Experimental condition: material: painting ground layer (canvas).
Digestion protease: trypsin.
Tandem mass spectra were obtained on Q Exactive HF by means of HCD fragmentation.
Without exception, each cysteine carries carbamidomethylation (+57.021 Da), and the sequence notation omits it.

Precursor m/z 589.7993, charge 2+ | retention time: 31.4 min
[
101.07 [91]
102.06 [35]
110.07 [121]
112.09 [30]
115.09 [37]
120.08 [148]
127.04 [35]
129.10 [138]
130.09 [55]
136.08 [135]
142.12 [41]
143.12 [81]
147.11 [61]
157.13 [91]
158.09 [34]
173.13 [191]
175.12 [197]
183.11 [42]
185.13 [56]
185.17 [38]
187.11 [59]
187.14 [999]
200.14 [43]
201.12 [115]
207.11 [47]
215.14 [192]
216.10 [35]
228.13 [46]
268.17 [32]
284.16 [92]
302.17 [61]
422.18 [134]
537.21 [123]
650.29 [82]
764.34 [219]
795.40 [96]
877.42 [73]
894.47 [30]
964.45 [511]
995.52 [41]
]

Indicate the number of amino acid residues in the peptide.
Residue count: 10.

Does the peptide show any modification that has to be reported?
Negative.

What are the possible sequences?
TISLNIDCSR [very strong, 99%]

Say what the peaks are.
112.09 R-NH3 immonium, 158.09 y1-NH3, 173.13 internal-IS-CO, 175.12 y1, 183.11 internal-IS-H2O, 187.14 a2, 200.14 internal-LN-CO, 201.12 internal-IS, 215.14 b2, 228.13 internal-LN, 284.16 b3-H2O, 302.17 b3, 422.18 y3, 537.21 y4, 650.29 y5, 764.34 y6, 877.42 y7, 964.45 y8

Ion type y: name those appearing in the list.
y1, y3, y4, y5, y6, y7 and y8.

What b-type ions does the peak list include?
b2 and b3.